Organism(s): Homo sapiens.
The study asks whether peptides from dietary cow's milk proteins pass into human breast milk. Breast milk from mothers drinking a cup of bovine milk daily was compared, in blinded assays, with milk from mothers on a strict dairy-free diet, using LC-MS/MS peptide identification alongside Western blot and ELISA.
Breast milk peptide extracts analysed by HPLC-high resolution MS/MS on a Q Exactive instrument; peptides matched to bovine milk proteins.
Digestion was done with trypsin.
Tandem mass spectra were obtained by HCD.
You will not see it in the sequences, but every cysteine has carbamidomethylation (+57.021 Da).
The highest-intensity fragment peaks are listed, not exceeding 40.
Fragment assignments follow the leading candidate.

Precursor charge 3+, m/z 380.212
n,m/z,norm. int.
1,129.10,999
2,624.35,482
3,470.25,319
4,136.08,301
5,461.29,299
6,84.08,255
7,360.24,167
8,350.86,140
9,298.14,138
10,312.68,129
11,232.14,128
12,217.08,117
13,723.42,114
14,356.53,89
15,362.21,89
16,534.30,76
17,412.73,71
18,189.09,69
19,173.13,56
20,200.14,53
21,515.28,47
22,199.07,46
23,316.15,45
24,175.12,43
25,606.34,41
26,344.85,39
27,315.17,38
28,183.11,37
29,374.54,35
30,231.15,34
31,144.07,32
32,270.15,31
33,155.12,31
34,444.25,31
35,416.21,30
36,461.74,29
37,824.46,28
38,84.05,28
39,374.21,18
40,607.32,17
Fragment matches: imm K-17 at 84.08 | imm Y at 136.08 | y1 at 175.12 | b2-17 at 183.11 | DT-28 internal at 189.09 | DT-18 internal at 199.07 | b2 at 200.14 | DT internal at 217.08 | y4^2 at 231.15 | y2 at 232.14 | b3-17 at 298.14 | y5^2 at 312.68 | b3 at 315.17 | DTV internal at 316.15 | y9^3 at 356.53 | y3 at 360.24 | y6^2 at 362.21 | precursor-18^3 at 374.21 | y7^2 at 412.73 | b4 at 416.21 | y4-17 at 444.25 | y4 at 461.29 | y8^2 at 470.25 | b5 at 515.28 | y9^2 at 534.30 | y5-18 at 606.34 | y5-17 at 607.32 | y5 at 624.35 | y6 at 723.42 | y7 at 824.46
Sequences that fit:
1. AKDTVYTKGR [high, 99%]
Modified residues: none; Elemental formula: C49H83N15O16; Theoretical neutral mass: 1137.6142 Da; Intensity explained: 70%; Order not shown by the fragments: none